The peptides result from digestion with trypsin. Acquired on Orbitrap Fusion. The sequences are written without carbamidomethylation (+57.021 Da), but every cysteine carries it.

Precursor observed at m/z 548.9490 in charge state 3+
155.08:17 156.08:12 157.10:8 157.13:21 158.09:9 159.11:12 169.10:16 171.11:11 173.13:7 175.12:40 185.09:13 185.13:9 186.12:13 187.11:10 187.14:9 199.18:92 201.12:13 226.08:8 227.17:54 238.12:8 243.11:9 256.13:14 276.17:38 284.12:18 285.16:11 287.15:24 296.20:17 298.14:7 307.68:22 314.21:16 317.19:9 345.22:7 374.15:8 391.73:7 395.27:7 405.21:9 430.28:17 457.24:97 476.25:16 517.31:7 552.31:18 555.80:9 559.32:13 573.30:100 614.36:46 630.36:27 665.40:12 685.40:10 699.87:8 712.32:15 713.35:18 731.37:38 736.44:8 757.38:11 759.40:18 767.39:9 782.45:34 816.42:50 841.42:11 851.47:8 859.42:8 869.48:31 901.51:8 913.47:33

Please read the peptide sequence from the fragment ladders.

With m/z 548.9490 and charge 3+, the precursor has a neutral mass of 1643.825 Da.

y ladder (C-terminus first), start = water + proton (19.018):
y1 175.12: +156.10 = R
y2 276.17: +101.05 = T
y3 405.21: +129.04 = E
y4 476.25: +71.04 = A
y5 573.30: +97.05 = P
y7 731.37: +158.07 = possibly A + S, or G + T (order not shown)
y8 859.42: +128.05 = Q
Step from the last y ion to MH+: 785.41 = a stretch of undetermined residues

With a proton (1.007) as the starting point, the b ladder from the N-terminus reads:
b2 227.17: +226.16 = tentatively L/I + L/I
b3 314.21: +87.04 = S

b 314.21 plus y 859.42 differs from the neutral mass plus two protons by 472.21 = a stretch of undetermined residues

These steps get as far as [gap 226.16]S[gap 472.21]Q[gap 158.07]PAETR, leaving the gaps open.

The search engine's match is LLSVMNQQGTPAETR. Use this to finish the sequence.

226.16 = LL (calculated 226.168)
472.21 = VMNQ (calculated 472.210)
158.07 = GT (calculated 158.069)
Whole peptide: calculated 1643.830 Da, measured 1643.825.

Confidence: 0.99
Identified fragments: y5 at 573.30; a2 at 199.18; b2 at 227.17; y1 at 175.12; y2 at 276.17; y7 at 731.37; y5++ at 287.15; y7-H2O at 713.35; b3-H2O at 296.20; y4 at 476.25; b3 at 314.21; int. GTP at 256.13; y8-H2O at 841.42; y1-NH3 at 158.09; y3 at 405.21; int. GTP-H2O at 238.12; int. MNQ at 374.15; y8 at 859.42; b4-H2O at 395.27; int. PAE at 298.14